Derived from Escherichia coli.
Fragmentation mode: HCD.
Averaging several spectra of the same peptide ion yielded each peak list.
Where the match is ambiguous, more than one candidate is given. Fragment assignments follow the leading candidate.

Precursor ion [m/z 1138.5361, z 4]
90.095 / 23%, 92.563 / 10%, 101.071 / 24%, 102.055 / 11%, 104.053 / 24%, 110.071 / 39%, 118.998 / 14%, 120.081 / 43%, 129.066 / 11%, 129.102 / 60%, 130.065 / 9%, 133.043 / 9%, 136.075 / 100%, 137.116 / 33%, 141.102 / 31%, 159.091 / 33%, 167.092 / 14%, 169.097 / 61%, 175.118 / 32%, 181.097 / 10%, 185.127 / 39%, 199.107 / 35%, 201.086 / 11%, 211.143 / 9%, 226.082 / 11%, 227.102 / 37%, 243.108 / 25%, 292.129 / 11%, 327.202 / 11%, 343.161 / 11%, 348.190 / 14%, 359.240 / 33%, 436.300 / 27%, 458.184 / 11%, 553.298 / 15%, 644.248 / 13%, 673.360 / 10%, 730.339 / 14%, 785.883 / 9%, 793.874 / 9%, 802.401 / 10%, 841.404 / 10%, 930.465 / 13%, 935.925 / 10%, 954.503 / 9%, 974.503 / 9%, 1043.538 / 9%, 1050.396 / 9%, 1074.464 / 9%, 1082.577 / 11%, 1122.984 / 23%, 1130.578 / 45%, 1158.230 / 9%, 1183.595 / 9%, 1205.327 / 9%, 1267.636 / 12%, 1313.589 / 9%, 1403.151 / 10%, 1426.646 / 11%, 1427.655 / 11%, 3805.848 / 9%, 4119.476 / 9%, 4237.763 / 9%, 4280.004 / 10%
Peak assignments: 101.071 Q immonium; 102.055 E immonium; 104.053 M immonium; 110.071 H immonium; 133.043 C(cam) immonium; 136.075 Y immonium; 175.118 y1; 343.161 internal VQD; 359.240 y3; 673.360 y6; 730.339 b7; 785.883 b14(2+); 802.401 y7; 841.404 b8-NH3; 930.465 y8; 1043.538 y9; 1130.578 y10; 1267.636 y11
Possible sequences:
1) AAMEDVLKVQDQNQIPELN[+0.9840]VYQC[+57.0215]GTYQM[+15.9949]HSLQEAQDIAR | 0.60
2) AAMEDVLKVQDQN[+0.9840]QIPELNVYQC[+57.0215]GTYQM[+15.9949]HSLQEAQDIAR | 0.25
These differ only in where the modification sits.
Taxon: Escherichia coli